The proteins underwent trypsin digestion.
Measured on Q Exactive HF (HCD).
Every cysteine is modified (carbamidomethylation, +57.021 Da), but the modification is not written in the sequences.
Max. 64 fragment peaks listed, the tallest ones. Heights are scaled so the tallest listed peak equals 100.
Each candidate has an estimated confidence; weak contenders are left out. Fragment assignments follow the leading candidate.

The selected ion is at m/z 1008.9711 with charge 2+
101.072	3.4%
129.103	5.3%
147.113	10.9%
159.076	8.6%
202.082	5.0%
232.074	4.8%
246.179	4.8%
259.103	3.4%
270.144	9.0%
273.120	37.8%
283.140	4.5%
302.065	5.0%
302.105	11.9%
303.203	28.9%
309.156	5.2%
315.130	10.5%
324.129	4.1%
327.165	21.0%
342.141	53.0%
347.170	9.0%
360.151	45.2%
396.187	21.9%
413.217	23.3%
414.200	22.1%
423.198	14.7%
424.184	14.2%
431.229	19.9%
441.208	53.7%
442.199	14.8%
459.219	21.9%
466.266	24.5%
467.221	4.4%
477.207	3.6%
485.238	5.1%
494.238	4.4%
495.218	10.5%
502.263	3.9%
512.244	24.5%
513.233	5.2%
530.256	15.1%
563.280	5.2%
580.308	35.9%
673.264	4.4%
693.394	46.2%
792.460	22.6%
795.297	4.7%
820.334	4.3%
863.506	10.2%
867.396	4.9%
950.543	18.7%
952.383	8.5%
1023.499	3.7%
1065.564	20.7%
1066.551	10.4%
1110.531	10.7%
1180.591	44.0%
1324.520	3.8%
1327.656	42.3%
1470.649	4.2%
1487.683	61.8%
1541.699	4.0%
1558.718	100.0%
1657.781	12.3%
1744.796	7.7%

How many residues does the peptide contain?
A total of 19 residues.

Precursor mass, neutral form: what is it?
2015.928 Da, obtained as 2 × (m/z − 1.00728).

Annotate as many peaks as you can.
y_1 +K = 147.113; y_2 +V = 246.179; y_3 +G = 303.203; y_4 +Y = 466.266; y_5 +N = 580.308; y_6 +L = 693.394; y_7 +V = 792.460; y_8 +A = 863.506; y_10 +DS = 1065.564; y_11 +D = 1180.591; y_12 +F = 1327.656; y_13 +C = 1487.683; y_14 +A = 1558.718; y_15 +V = 1657.781; b_2 +TG = 159.076; b_3 +N = 273.120; b_4 +S = 360.151; b_5 +V = 459.219; b_6 +A = 530.256; b_9 +CFD = 952.383; y_1-H2O = 129.103; y_5-NH3 = 563.280; y_13-NH3 = 1470.649; y_14-NH3 = 1541.699; b_4-H2O = 342.141; b_5-H2O = 441.208; b_6-H2O = 512.244; b_6-NH3 = 513.233; b_7-NH3 = 673.264; b_8-NH3 = 820.334; a_6 = 502.263; internal NS = 202.082; internal AC = 232.074; internal GNS = 259.103

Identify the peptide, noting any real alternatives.
TGNSVACFDDSAVLNYGVK (confidence 0.99)